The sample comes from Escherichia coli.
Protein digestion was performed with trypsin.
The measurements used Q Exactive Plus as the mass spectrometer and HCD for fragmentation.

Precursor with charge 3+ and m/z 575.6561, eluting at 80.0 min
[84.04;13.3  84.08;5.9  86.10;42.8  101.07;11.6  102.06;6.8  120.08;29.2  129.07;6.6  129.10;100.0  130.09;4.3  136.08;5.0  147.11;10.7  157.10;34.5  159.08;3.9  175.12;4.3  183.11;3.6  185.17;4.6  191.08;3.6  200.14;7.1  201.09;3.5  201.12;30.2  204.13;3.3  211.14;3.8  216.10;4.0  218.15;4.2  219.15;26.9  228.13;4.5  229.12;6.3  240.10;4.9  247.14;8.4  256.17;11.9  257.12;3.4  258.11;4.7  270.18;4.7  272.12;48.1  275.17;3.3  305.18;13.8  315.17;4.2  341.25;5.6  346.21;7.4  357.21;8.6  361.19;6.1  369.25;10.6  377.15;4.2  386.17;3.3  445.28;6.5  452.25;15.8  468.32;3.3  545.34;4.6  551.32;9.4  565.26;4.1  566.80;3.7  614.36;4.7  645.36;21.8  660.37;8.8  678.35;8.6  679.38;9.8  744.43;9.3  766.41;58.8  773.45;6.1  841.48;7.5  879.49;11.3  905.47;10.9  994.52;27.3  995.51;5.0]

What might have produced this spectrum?
VGVIVGAEQQVAEVAQK
Probability correct: 99%
Alternative assignments: nothing close

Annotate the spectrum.
ion	m/z
E-H2O immonium	84.04
K-NH3 immonium	84.08
L/I immonium	86.10
Q immonium	101.07
E immonium	102.06
a2	129.10
y1-NH3	130.09
y1	147.11
b2	157.10
internal VGA	228.13
internal GAE-H2O	240.10
b3	256.17
internal GAE	258.11
internal GVI	270.18
y2	275.17
a4	341.25
y3	346.21
b4	369.25
internal EQQ	386.17
y4	445.28
b5	468.32
y6	645.36
y7	744.43
Probable second peptide in the scan: FVNILM(ox)VDGK [z=2] - y2 204.13, b2 247.14, b3 361.19, y5 565.26, y6 678.35, y8 905.47